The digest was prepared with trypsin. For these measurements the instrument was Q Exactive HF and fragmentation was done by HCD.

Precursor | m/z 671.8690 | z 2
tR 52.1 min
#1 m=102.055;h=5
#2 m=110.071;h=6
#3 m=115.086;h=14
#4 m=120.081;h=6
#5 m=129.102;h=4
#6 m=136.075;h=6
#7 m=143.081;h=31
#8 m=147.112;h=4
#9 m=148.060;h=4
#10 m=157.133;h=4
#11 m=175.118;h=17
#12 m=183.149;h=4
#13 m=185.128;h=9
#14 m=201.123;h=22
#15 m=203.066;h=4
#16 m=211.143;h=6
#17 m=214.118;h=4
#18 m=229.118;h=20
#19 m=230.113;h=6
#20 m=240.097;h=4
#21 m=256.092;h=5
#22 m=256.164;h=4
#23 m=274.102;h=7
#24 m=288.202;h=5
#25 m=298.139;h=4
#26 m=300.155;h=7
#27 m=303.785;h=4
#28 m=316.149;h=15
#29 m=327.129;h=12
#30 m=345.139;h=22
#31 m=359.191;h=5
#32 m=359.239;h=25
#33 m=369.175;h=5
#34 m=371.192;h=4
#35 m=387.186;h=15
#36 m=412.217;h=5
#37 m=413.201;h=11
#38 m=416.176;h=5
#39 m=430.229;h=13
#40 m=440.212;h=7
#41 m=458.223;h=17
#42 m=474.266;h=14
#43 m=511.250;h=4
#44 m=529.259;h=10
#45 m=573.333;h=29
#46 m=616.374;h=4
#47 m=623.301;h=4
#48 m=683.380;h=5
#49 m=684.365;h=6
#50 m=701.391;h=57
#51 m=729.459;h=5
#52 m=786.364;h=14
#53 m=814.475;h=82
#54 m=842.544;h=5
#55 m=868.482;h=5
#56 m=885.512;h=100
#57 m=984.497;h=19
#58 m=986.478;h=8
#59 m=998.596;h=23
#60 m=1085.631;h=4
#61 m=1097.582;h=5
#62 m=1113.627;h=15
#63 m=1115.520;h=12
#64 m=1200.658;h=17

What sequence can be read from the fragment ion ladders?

Neutral mass 1341.723 Da (precursor m/z 671.8690, 2+).

y ions, from the C-terminus, starting at water plus a proton (19.018):
y1 175.118: +156.100 = R
y2 288.202: +113.084 = L/I
y3 359.239: +71.037 = A
y4 474.266: +115.027 = D
y5 573.333: +99.067 = V
y6 701.391: +128.058 = Q
y7 814.475: +113.084 = L/I
y8 885.512: +71.037 = A
y9 998.596: +113.084 = L/I
y10 1113.627: +115.031 = D
y11 1200.658: +87.031 = S
Step from the final y ion to the whole peptide (MH+): 142.07 = tentatively A + A

b series read N-terminus first; origin at a proton (1.007):
b2 143.081: +142.074 = tentatively A + A
b3 230.113: +87.032 = S
b4 345.139: +115.026 = D
b5 458.223: +113.084 = L/I
b6 529.259: +71.036 = A
b? 984.497: +455.238 = a gap of unknown composition
MH+ - H2O - last b ion: 340.22 = a gap of unknown composition

That gives (142.074 Da)SDLALQVDALR; these steps do not settle the rest. L stands for leucine or isoleucine, which have the same mass.

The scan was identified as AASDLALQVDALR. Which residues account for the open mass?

- AA: calculated 142.074, observed 142.074
The peptide's calculated mass is 1341.725 Da.

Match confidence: 0.99
Ions assigned: a2 at 115.086, b2 at 143.081, int LA-CO at 157.133, y1 at 175.118, int LA at 185.128, int DL-CO at 201.123, int SD at 203.066, int DL at 229.118, b3 at 230.113, int ASD-H2O at 256.092, int ASD at 274.102, y2 at 288.202, int SDL-H2O at 298.139, int DLA at 300.155, int SDL at 316.149, b4-H2O at 327.129, b4 at 345.139, y3 at 359.239, int ASDL at 387.186, a5 at 430.229, b5-H2O at 440.212, b5 at 458.223, y4 at 474.266, b6-H2O at 511.250, b6 at 529.259, y5 at 573.333, y6-H2O at 683.380, y6-NH3 at 684.365, y6 at 701.391, y7 at 814.475, y8-NH3 at 868.482, y8 at 885.512, b10 at 984.497, y9 at 998.596, y10 at 1113.627, y11 at 1200.658